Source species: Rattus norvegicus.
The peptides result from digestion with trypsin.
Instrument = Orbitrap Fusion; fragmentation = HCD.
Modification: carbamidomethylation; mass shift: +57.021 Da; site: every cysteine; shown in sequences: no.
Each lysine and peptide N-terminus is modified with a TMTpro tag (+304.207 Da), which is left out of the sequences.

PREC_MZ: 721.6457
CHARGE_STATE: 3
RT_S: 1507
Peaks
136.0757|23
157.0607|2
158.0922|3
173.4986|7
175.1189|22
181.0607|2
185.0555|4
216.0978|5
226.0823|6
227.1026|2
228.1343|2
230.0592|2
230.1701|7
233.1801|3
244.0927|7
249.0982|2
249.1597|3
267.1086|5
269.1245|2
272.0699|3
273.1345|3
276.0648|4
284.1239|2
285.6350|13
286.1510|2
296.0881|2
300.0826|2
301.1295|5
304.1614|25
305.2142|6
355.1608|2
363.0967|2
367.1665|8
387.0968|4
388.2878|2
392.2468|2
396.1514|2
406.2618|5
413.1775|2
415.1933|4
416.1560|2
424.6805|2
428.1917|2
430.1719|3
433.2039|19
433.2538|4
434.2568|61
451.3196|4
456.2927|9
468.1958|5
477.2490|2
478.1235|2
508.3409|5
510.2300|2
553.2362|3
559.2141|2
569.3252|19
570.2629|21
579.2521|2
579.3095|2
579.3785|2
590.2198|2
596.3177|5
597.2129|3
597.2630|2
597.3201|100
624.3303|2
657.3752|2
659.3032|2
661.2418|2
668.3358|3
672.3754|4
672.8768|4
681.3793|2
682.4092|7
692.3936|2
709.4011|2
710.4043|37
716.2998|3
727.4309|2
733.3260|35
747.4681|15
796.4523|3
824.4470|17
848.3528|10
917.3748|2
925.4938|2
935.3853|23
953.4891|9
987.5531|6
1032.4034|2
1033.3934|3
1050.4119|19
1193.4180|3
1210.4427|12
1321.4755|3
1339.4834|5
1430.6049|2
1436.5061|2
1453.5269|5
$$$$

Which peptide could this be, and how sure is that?
EYINECDSDYHEER
Match probability: 0.99

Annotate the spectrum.
ion	m/z
b2	597.3201
b1	434.2568
b3	710.4043
y5	733.3260
y2	304.1614
Y immonium	136.0757
y7	935.3853
y1	175.1189
y4	570.2629
y3	433.2039
a2	569.3252
y8	1050.4119
b4	824.4470
y4(2+)	285.6350
y9	1210.4427
y6	848.3528
b5	953.4891
y5(2+)	367.1665
a3	682.4092
internal NE	244.0927
cleaved tag	305.2142
internal NE-H2O	226.0823
a1	406.2618
internal YH	301.1295
y7(2+)	468.1958
internal NE-CO	216.0978
internal HE	267.1086
y11	1453.5269
y10	1339.4834
y3-H2O	415.1933
internal CD	276.0648
y4-NH3	553.2362
y10-H2O	1321.4755
y9-NH3	1193.4180
y5-NH3	716.2998
internal YHE	430.1719
y1-NH3	158.0922
a4	796.4523
y9-NH3(2+)	597.2129
internal YH-CO	273.1345
y8-NH3	1033.3934
internal CDSD	478.1235
internal DYH	416.1560
y2-H2O	286.1510
b2-H2O	579.3095
y8-H2O	1032.4034
internal IN	228.1343
y6(2+)	424.6805
a5	925.4938
internal HEE	396.1514
internal YHEE	559.2141
y7-H2O	917.3748
y10-H2O(2+)	661.2418
y11-NH3	1436.5061
b9	1430.6049
internal HE-H2O	249.0982
b3-H2O	692.3936
internal CDS	363.0967

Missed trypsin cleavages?
None present.

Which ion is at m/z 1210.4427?
The signal at m/z 1210.4427 is annotated y9: the last 9 residues (CDSDYHEER), charge 1+.

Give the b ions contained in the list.
b1, b2, b3, b4, b5 and b9.